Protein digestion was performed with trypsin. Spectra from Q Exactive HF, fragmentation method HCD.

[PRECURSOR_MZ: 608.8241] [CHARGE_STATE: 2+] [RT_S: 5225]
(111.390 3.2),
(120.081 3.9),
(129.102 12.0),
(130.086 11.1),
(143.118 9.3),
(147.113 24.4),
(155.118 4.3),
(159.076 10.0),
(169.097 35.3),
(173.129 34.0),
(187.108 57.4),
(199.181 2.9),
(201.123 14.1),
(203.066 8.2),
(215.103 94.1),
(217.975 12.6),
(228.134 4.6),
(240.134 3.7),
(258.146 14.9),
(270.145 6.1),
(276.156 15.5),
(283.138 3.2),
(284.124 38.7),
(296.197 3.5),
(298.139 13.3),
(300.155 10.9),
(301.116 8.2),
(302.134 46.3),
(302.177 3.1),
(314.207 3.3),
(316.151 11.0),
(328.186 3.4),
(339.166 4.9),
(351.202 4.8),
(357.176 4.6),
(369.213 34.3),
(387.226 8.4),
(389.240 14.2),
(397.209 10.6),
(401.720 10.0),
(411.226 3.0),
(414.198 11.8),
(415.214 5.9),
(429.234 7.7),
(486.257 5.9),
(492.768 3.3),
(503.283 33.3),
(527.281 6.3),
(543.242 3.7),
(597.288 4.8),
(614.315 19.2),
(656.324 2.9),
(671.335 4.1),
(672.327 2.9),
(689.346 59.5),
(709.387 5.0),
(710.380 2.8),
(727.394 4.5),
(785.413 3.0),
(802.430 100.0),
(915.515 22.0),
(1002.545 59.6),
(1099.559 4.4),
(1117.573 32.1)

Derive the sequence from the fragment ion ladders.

For precursor m/z 608.8241 and charge 2+: neutral mass 1215.634 Da.

The y ions, taken from the C-terminus, build up from water plus a proton (19.018):
y1 147.113: +128.095 = K
y2 276.156: +129.043 = E
y3 389.240: +113.084 = L/I
y4 503.283: +114.043 = N
y5 689.346: +186.063 = E(+57.02)
y6 802.430: +113.084 = L/I
y7 915.515: +113.085 = L/I
y8 1002.545: +87.030 = S
y9 1117.573: +115.028 = D
MH+ - last y ion: 99.07 = V

The b series is read from the N-terminus and starts from a proton (1.007):
b2 215.103: +214.096 = a gap that fits D + V (order open)
b3 302.134: +87.031 = S

The matched sequence, VDSLLE(cam)NLEK, has a theoretical mass of 1215.635 Da. The masses do not tell L from I, so that choice is not read from the ladders.

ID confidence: 90%
Matched peaks: y1-H2O at 129.10 | y1-NH3 at 130.09 | y1 at 147.11 | internal-SL-CO at 173.13 | a2 at 187.11 | internal-SL at 201.12 | internal-DS at 203.07 | b2 at 215.10 | internal-NL at 228.13 | y2-H2O at 258.15 | y2 at 276.16 | b3-H2O at 284.12 | internal-SLL-H2O at 296.20 | internal-DSL-H2O at 298.14 | internal-LE(cam) at 300.16 | internal-E(cam)N at 301.12 | b3 at 302.13 | internal-SLL at 314.21 | internal-DSL at 316.15 | internal-NLE-H2O at 339.17 | internal-NLE at 357.18 | y3 at 389.24 | b4-H2O at 397.21 | y6 2+ at 401.72 | internal-LE(cam)N at 414.20 | internal-DSLL at 429.23 | y4-NH3 at 486.26 | y8-H2O 2+ at 492.77 | y4 at 503.28 | internal-LLE(cam)N at 527.28 | internal-E(cam)NLE at 543.24 | y5-H2O at 671.34 | y5 at 689.35 | y6 at 802.43 | y7 at 915.52 | y8 at 1002.55 | y9-H2O at 1099.56 | y9 at 1117.57